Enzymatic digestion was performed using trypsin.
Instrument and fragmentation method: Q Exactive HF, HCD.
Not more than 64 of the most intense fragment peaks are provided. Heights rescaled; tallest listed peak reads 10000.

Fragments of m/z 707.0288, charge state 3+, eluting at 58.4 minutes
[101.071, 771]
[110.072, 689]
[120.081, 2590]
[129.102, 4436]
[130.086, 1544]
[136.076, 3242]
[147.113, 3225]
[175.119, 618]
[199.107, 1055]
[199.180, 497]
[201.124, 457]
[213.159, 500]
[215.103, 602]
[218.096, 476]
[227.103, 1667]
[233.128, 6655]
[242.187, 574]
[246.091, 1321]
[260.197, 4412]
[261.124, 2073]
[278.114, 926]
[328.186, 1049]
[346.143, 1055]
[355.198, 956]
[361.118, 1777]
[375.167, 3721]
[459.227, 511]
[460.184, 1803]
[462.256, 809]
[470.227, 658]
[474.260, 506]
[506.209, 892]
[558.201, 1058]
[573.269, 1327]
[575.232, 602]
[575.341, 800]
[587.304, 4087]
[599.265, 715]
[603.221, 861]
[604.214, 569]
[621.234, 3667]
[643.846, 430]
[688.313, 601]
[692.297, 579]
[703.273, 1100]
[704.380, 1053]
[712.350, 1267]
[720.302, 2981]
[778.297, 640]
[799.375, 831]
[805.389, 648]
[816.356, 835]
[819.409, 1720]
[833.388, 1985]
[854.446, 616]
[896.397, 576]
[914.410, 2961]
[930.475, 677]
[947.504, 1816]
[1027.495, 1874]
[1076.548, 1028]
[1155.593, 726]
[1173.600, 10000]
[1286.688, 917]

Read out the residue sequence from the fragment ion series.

The precursor is at m/z 707.0288, its charge is 3+, and its neutral mass is 2118.065 Da.

From a start of water plus a proton (19.018), the y ions read from the C-terminal end:
y1 147.113: +128.095 = K
y2 260.197: +113.084 = L/I
y4 462.256: +202.059 = perhaps A + M, or C + V, or D + S (order unknown)
y5 575.341: +113.085 = L/I
y6 704.380: +129.039 = E
y7 819.409: +115.029 = D
y8 947.504: +128.095 = K
y9 1076.548: +129.044 = E
y10 1173.600: +97.052 = P
y11 1286.688: +113.088 = L/I
Gap from the last y ion to MH+: 832.38 = residues left unassigned

For the b series, read from the N-terminus and start from a proton (1.007):
b2 261.124: +260.117 = perhaps L/I + M(+15.99), or P + Y (order unknown)
b3 375.167: +114.043 = N
b4 506.209: +131.042 = M
b5 621.234: +115.025 = D
b6 720.302: +99.068 = V
b7 833.388: +113.086 = L/I

These steps get as far as [260.117 Da]NMDVLLPEKDEL[202.059 Da]LK, leaving the gaps open. Mass does not tell L from I, so L stands for either.

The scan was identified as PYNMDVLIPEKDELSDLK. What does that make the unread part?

PY weighs 260.116, for the gap of 260.117.
SD weighs 202.059, for the gap of 202.059.
The whole peptide comes to 2118.055 Da, against 2118.065 measured.

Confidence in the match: 99%
Fragment matches: y1-H2O at 129.102; y1-NH3 at 130.086; immonium Y at 136.076; y1 at 147.113; int. PE-CO at 199.107; int. LS at 201.124; int. VL at 213.159; int. DV at 215.103; int. NM-CO at 218.096; int. PE at 227.103; a2 at 233.128; y2-H2O at 242.187; int. NM at 246.091; y2 at 260.197; b2 at 261.124; int. YN at 278.114; int. DVL at 328.186; int. MDV at 346.143; int. PEK at 355.198; int. NMD at 361.118; b3 at 375.167; int. MDVL at 459.227; int. NMDV at 460.184; y4 at 462.256; int. PEKD at 470.227; y8^2 at 474.260; b4 at 506.209; y5 at 575.341; y10^2 at 587.304; int. PEKDE at 599.265; b5-H2O at 603.221; b5 at 621.234; y11^2 at 643.846; b6-NH3 at 703.273; y6 at 704.380; int. PEKDEL at 712.350; b6 at 720.302; a7 at 805.389; b7-NH3 at 816.356; y7 at 819.409; b7 at 833.388; y8-NH3 at 930.475; y8 at 947.504; y9 at 1076.548; y10-H2O at 1155.593; y10 at 1173.600; y11 at 1286.688